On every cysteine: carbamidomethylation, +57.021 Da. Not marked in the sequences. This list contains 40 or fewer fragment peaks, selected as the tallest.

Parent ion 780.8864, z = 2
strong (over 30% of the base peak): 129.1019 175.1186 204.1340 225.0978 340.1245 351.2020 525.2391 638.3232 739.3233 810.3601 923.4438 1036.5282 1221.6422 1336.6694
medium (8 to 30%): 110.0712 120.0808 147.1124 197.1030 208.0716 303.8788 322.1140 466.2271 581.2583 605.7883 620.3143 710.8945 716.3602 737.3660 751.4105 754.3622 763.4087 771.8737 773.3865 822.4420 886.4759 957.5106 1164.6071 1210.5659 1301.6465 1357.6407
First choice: SHDGKLLASADDFGK - almost certain
Modified residues: none | Matched intensity: 81% | Bonds covered: 12 of 14 | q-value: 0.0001 | Species: Homo sapiens | Measured neutral mass: 1559.758 Da
Fragment matches: 110.07 (imm. H), 120.08 (imm. F), 129.10 (y1-H2O), 147.11 (y1), 197.10 (a2), 204.13 (y2), 225.10 (b2), 322.11 (b3-H2O), 340.12 (b3), 351.20 (y3), 466.23 (y4), 525.24 (b5), 581.26 (y5), 605.79 (b12(2+)), 620.31 (b6-H2O), 638.32 (b6), 737.37 (y14(2+)), 739.32 (y7), 751.41 (b7), 771.87 (prec-H2O(2+)), 810.36 (y8), 822.44 (b8), 923.44 (y9), 1036.53 (y10), 1210.57 (b12), 1221.64 (y12), 1336.67 (y13), 1357.64 (b13)

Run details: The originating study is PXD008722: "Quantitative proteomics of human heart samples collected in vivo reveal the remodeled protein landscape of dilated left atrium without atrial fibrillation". Species of origin: Homo sapiens. Sample conditions: material: right atrium biopsy; clinical group: mitral valve regurgitation; fraction: 2. Cleavage enzyme: trypsin. Fragment spectra were generated by HCD and measured on Q Exactive.